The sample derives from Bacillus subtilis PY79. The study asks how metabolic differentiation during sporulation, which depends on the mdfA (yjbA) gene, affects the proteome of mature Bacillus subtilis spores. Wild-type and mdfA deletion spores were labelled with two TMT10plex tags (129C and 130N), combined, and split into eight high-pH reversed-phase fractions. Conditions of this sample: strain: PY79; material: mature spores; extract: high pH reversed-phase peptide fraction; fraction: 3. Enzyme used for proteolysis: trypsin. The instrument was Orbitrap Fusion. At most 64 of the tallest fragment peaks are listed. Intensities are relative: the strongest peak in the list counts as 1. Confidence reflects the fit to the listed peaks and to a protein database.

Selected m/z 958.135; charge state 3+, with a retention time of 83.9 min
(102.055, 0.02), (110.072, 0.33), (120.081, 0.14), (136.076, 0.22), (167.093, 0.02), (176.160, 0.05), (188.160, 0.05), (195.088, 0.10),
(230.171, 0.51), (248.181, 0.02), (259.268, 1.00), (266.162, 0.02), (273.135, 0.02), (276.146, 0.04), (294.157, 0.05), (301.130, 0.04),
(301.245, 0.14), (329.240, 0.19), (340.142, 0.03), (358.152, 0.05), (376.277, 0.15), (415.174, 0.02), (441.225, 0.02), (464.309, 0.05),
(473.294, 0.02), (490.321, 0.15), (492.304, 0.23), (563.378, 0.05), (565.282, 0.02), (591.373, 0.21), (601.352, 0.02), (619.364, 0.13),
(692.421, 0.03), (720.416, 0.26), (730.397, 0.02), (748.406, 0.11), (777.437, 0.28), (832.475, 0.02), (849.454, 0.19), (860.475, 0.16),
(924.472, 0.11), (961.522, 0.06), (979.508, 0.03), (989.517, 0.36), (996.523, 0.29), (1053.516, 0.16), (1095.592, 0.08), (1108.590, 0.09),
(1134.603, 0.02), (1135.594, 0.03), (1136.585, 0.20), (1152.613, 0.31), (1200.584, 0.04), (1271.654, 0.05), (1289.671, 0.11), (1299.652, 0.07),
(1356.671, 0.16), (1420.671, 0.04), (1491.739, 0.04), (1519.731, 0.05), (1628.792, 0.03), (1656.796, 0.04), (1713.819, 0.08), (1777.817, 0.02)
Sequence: [+229.1629]-VYVEGM[+15.9949]EFYGYHGVFTEENK[+229.1629]
Match probability: 99%
Monoisotopic mass: 2871.3831 Da | Explained intensity: 81% | Cleavages seen: 18 of 19 | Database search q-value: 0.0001 | Protein match: Dihydroneopterin aldolase (folB, P28823) | Observed mass: 2871.383 Da | Stretches of unproven order: Y9-G10
Fragment assignments: immonium E at 102.055 | immonium H at 110.072 | immonium F at 120.081 | immonium Y at 136.076 | int. HG-CO at 167.093 | int. HG at 195.088 | tag ion at 230.171 | int. YH-CO at 273.135 | int. HGV at 294.157 | int. YH at 301.130 | a1 at 301.245 | b1 at 329.240 | int. GYH at 358.152 | y1 at 376.277 | int. GYHG at 415.174 | int. HGVF at 441.225 | a2 at 464.309 | y2-NH3 at 473.294 | y2 at 490.321 | b2 at 492.304 | a3 at 563.378 | b3 at 591.373 | y3-H2O at 601.352 | y3 at 619.364 | a4 at 692.421 | b4 at 720.416 | y4-H2O at 730.397 | y4 at 748.406 | b5 at 777.437 | y5 at 849.454 | b6-CH4SO at 860.475 | b6 at 924.472 | b7-CH4SO at 989.517 | y6 at 996.523 | b7 at 1053.516 | y7 at 1095.592 | y8-H2O at 1134.603 | y8-NH3 at 1135.594 | b8-CH4SO at 1136.585 | y8 at 1152.613 | b8 at 1200.584 | y9-H2O at 1271.654 | y9 at 1289.671 | b9-CH4SO at 1299.652 | b10-CH4SO at 1356.671 | b10 at 1420.671 | y11-H2O at 1491.739 | b11-CH4SO at 1519.731 | b12-CH4SO at 1656.796 | b13-CH4SO at 1713.819 | b13 at 1777.817